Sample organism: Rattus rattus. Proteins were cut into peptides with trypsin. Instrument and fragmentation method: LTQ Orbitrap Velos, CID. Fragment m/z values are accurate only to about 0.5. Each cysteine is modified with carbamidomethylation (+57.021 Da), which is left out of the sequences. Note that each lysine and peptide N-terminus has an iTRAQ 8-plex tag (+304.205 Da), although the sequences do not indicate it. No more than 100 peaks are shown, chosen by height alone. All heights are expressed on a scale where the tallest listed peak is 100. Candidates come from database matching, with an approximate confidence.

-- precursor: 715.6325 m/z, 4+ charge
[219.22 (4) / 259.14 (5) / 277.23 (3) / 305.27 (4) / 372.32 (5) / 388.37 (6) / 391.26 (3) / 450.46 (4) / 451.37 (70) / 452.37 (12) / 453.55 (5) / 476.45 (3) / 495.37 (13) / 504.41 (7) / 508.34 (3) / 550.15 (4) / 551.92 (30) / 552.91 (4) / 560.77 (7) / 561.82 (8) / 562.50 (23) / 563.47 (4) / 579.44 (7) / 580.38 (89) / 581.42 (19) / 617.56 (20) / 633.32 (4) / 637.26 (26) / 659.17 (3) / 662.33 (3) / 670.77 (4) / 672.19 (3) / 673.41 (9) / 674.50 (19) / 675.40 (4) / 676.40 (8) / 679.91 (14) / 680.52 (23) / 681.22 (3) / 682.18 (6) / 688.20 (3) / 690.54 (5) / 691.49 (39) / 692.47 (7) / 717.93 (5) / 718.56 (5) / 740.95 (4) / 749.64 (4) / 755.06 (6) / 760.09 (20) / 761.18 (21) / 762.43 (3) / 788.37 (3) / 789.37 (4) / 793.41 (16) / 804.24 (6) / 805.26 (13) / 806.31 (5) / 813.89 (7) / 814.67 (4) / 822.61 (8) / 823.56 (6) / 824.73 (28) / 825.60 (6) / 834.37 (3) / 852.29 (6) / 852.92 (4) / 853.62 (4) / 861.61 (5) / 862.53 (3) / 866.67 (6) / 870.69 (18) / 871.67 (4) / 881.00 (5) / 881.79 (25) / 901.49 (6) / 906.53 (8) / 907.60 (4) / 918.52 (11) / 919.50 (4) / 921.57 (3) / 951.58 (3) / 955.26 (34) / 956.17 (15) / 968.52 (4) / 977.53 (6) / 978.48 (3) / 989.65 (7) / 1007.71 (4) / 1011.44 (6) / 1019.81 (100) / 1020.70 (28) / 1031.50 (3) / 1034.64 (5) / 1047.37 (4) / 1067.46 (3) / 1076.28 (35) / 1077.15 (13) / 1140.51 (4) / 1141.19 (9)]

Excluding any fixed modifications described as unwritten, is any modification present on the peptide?
Yes, it is modified: oxidation on M13.

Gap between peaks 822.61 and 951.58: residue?
It works out to 128.97, which fits glutamate (E) (residue mass 129.04).

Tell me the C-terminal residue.
Lysine, K.

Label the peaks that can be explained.
451.37 = y1+, 580.38 = y2+, 822.61 = y4+, 951.58 = y5+, 813.89 = y10++, 870.69 = y11++, 977.53 = y13++, 761.18 = y16+++, 793.41 = b4+, 906.53 = b5+, 617.56 = b8++, 760.09 = b10++, 824.73 = b11++, 881.79 = b12++, 955.26 = b13++, 1019.81 = b14++, 1076.28 = b15++, 452.37 = y1+ isotope, 581.42 = y2+ isotope, 823.56 = y4+ isotope, 907.60 = b5+ isotope

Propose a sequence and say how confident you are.
CNTLITLIERENM[Oxidation]ELEEK
Confidence: confident, 99%

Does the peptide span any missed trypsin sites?
1 missed: after R10.

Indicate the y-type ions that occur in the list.
y1, y2, y4, y5, y10, y11, y13 and y16.

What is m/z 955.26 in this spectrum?
The m/z 955.26 peak is b13++, meaning the first 13 residues (CNTLITLIERENM), charge 2+.